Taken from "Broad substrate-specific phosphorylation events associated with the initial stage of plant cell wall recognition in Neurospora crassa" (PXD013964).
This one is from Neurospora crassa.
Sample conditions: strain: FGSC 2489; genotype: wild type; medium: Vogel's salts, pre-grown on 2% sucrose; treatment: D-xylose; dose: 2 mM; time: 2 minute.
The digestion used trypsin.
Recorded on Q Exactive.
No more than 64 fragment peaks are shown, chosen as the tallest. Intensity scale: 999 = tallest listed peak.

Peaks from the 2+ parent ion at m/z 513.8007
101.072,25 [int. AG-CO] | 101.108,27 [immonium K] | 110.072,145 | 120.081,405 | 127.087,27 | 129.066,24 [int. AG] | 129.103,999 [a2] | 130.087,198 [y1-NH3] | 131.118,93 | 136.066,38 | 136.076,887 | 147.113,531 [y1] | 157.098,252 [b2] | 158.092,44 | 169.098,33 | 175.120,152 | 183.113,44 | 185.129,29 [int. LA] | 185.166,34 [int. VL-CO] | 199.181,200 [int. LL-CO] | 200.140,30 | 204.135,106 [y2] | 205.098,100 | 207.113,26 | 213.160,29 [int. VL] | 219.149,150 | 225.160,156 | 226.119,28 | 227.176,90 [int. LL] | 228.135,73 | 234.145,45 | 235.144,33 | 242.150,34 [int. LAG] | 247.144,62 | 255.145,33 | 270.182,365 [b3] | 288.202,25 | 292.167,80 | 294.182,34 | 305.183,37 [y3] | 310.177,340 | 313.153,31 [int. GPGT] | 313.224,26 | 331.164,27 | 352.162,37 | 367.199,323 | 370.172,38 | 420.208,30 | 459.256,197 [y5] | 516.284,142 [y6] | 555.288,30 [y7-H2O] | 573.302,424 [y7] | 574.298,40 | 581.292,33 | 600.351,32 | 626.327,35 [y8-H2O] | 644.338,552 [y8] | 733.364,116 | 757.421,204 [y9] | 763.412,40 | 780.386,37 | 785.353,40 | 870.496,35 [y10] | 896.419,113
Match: GVLLAGGPGTGK (very high, 99%)
Monoisotopic mass: 1025.5869 Da
Error: -0.1 ppm
Matched intensity: 54%
Bond coverage: 9 of 11
From protein: RuvB-like helicase 1 (hel-1, Q8WZS3)
Residues: 66-77